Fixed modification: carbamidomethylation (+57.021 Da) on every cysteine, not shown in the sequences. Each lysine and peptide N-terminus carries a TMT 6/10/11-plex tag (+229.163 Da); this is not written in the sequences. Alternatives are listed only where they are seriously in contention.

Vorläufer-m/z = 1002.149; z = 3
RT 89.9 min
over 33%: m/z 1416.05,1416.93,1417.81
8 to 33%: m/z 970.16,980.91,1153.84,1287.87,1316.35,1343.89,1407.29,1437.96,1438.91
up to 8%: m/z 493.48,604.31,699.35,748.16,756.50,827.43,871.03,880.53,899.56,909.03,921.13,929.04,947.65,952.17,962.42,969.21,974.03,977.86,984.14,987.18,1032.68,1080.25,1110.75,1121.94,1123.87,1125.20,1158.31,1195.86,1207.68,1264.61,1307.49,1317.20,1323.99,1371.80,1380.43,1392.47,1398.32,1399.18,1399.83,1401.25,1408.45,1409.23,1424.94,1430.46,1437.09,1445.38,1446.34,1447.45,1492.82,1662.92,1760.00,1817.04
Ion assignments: 699.35 y7; 756.50 y8 +G; 827.43 y9 +A; 1110.75 y12 +P[Oxidation]GL; 1207.68 y13 +P; 1264.61 y14 +G; 1492.82 y16 +PM; 1662.92 y18 +P[Oxidation]G; 880.53 y19(2+) +P; 1817.04 y20 +G; 909.03 y20(2+); 987.18 y21(2+) +R; 1080.25 y23(2+) +GE; 1123.87 y24(2+) +S; 1195.86 y26(2+) +GS; 899.56 b17(2+); 1125.20 b22(2+); 1153.84 b23(2+) +G; 1343.89 b27(2+); 1416.05 b29(2+) +SG; 1437.96 b13-H2O; 1438.91 b13-H2O M+1
Best hit: QGP[Oxidation]SGSSGERGPP[Oxidation]GPMGPP[Oxidation]GLAGPPGESGR [0.60]
Observed mass: 3003.425 Da

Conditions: Organism(s): Mus musculus. Enzyme: trypsin. The instrument in this experiment was Orbitrap Fusion Lumos; ions were fragmented by CID. Expect fragment mass errors of up to 0.5 m/z.